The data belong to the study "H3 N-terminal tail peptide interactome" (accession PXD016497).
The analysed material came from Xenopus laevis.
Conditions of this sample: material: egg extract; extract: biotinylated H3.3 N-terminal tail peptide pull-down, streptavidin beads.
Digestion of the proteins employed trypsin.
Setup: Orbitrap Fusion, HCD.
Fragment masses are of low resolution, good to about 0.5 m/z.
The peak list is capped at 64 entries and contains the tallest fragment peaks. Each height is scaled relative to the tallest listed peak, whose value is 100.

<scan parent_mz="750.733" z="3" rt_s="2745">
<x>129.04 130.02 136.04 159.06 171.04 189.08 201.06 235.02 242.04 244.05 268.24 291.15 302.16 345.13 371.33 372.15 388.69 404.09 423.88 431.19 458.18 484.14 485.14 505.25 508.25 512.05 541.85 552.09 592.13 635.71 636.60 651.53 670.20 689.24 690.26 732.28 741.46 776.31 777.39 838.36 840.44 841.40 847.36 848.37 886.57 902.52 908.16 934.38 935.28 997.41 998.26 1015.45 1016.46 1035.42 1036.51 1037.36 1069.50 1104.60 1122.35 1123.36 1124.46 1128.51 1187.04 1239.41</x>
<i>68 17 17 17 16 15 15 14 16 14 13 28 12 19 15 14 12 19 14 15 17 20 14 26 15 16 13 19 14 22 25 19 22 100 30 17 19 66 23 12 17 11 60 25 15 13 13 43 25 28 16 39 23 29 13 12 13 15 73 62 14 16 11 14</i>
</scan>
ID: LKEISVGSNSISTSASPSTLSGK, probability 99%
Modifications: none
Elemental formula: C94H164N26O37
Calculated mass: 2249.1751 Da
Cleavages seen: 15 of 22
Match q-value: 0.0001
What each peak is:
  129.04 y1-H2O
  242.04 b2
  291.15 y3
  345.13 y7²⁺
  388.69 y8²⁺
  404.09 y4
  484.14 b4
  505.25 y5
  508.25 b10²⁺
  592.13 y6
  689.24 y7
  690.26 y7 M+1
  776.31 y8
  777.39 y8 M+1
  840.44 y18²⁺
  847.36 y9
  848.37 y9 M+1
  934.38 y10
  935.28 y10 M+1
  997.41 b10-H2O
  998.26 b10-H2O M+1
  1015.45 b10
  1016.46 b10 M+1
  1035.42 y11
  1036.51 y11 M+1
  1069.50 y22²⁺
  1122.35 y12
  1123.36 y12 M+1
  1128.51 b11